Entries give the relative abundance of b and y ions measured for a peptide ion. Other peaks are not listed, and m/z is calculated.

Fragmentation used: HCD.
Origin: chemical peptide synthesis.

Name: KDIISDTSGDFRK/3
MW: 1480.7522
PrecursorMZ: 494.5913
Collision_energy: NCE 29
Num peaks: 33
147.113 110 y1
225.645 340 y3^2+
235.652 30 b4^2+
244.129 240 b2
279.168 20 b5^2+
283.158 90 y4^2+
303.214 50 y2
311.669 450 y5^2+
336.682 20 b6^2+
355.185 869 y6^2+
357.213 290 b3
387.206 80 b7^2+
405.709 999 y7^2+
450.282 599 y3
463.222 140 y8^2+
470.297 310 b4
506.738 480 y9^2+
557.329 90 b5
563.280 490 y10^2+
565.309 180 y4
619.822 320 y11^2+
622.331 739 y5
668.331 120 b12^2+
672.356 519 b6
677.336 759 y12^2+
709.363 549 y6
773.404 120 b7
810.410 130 y7
860.436 20 b8
925.437 80 y8
1012.469 210 y9
1032.484 30 b10
1125.553 60 y10

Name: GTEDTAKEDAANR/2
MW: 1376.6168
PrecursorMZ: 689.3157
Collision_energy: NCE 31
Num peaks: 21
159.076 166 b2
175.119 333 y1
402.204 250 y7^2+
403.146 83 b4
431.236 583 y4
437.723 83 y8^2+
488.246 416 y9^2+
504.194 166 b5
545.760 416 y10^2+
546.263 500 y5
575.231 166 b6
610.281 500 y11^2+
660.805 250 y12^2+
675.306 999 y6
803.401 833 y7
832.368 83 b8
874.438 749 y8
947.395 166 b9
975.485 333 y9
1090.512 250 y10
1219.555 83 y11

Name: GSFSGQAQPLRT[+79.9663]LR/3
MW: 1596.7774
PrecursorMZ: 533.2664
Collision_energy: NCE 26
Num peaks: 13
145.061 90 b2
175.119 70 y1
288.203 90 y2
292.129 30 b3
379.161 60 b4
418.231 80 y6^2+
482.260 20 y7^2+
517.779 130 y8^2+
581.808 50 y9^2+
610.319 559 y10^2+
653.835 999 y11^2+
727.369 280 y12^2+
835.455 80 y6

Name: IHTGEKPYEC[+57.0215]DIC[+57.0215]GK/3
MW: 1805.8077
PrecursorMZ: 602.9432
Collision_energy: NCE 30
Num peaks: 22
147.113 60 y1
204.134 110 y2
251.150 809 b2
352.198 80 b3
364.165 190 y3
477.249 100 y4
538.262 40 b5
571.236 170 y9^2+
592.276 70 y5
635.284 120 y10^2+
665.790 50 b11^2+
666.357 10 b6
699.805 30 y11^2+
722.332 30 b12^2+
728.316 200 y12^2+
752.307 140 y6
778.840 999 y13^2+
802.348 40 b13^2+
847.369 50 y14^2+
881.349 120 y7
1044.412 70 y8
1141.465 420 y9

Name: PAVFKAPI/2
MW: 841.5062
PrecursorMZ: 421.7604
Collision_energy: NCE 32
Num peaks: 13
132.102 40 y1
169.097 749 b2
229.155 999 y2
268.166 270 b3
300.192 160 y3
307.687 20 b6^2+
356.213 50 b7^2+
415.234 70 b4
543.329 70 b5
575.355 100 y5
614.366 110 b6
674.424 50 y6
745.461 50 y7

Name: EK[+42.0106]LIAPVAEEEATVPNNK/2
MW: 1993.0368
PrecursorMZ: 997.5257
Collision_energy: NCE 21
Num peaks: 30
261.156 10 y2
300.155 180 b2
413.239 310 b3
472.251 849 y4
526.324 270 b4
571.320 80 y5
597.361 390 b5
672.367 50 y6
694.413 10 b6
699.349 70 y13^2+
734.868 50 y14^2+
743.405 30 y7
793.482 30 b7
847.952 30 y16^2+
864.519 30 b8
872.447 20 y8
993.562 20 b9
1001.490 30 y9
1122.604 10 b10
1130.532 60 y10
1201.570 100 y11
1251.647 10 b11
1300.638 20 y12
1322.684 30 b12
1397.691 999 y13
1423.731 30 b13
1468.728 480 y14
1522.800 130 b14
1581.812 170 y15
1694.896 80 y16

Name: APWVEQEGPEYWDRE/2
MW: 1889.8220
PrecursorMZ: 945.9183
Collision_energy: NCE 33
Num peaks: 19
148.060 40 y1
169.097 390 b2
304.162 430 y2
355.176 679 b3
419.188 110 y3
454.245 250 b4
583.287 130 b5
605.268 190 y4
711.346 90 b6
768.331 260 y5
840.389 70 b7
910.400 90 y14^2+
994.427 350 y7
1051.448 999 y8
1180.491 400 y9
1308.549 490 y10
1437.592 739 y11
1536.660 360 y12
1722.740 140 y13

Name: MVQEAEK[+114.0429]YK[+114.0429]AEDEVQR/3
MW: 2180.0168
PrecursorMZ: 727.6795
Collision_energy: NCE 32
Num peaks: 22
175.119 90 y1
231.116 230 b2
303.178 90 y2
359.175 140 b3
402.246 110 y3
488.217 30 b4
531.289 210 y4
544.770 70 y8^2+
626.302 100 y9^2+
646.315 330 y5
747.371 210 y10^2+
775.358 440 y6
811.892 20 y11^2+
846.395 999 y7
847.411 400 y12^2+
911.932 90 y13^2+
930.435 20 b7
975.961 80 y14^2+
1025.495 50 y15^2+
1088.533 480 y8
1251.596 390 y9
1493.734 50 y10

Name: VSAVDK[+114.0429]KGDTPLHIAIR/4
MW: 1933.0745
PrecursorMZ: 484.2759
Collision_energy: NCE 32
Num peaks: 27
175.119 280 y1
187.108 250 b2
258.145 110 b3
288.203 60 y2
305.195 480 y5^2+
359.240 440 y3
361.737 40 y6^2+
410.264 310 y7^2+
460.787 529 y8^2+
472.324 699 y4
488.288 260 y12^3+
518.301 80 y9^2+
526.630 240 y13^3+
546.812 260 y10^2+
559.653 360 y14^3+
583.332 539 y15^3+
587.328 40 b16^3+
609.383 649 y5
610.859 340 y11^2+
612.343 999 y16^3+
722.467 130 y6
731.928 200 y12^2+
789.442 290 y13^2+
819.520 240 y7
838.976 100 y14^2+
920.568 60 y8
1092.616 80 y10

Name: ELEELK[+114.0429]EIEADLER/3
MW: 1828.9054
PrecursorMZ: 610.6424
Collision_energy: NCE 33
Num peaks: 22
175.119 120 y1
243.134 160 b2
266.640 10 y4^2+
304.162 90 y2
372.177 230 b3
417.246 270 y3
423.222 30 y7^2+
501.219 40 b4
532.273 320 y4
603.310 709 y5
608.812 140 y9^2+
614.303 140 b5
665.354 90 y10^2+
707.341 10 b11^2+
732.352 999 y6
794.397 30 y12^2+
845.436 360 y7
856.441 60 b6
974.479 340 y8
985.484 60 b7
1216.617 50 y9
1329.701 10 y10

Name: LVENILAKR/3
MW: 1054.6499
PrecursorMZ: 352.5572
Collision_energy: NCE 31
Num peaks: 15
175.119 509 y1
213.160 110 b2
244.171 60 y4^2+
300.713 50 y5^2+
303.214 150 y2
357.735 150 y6^2+
374.251 669 y3
422.256 150 y7^2+
456.245 50 b4
471.790 130 y8^2+
487.335 999 y4
569.329 20 b5
600.419 320 y5
714.462 420 y6
843.505 160 y7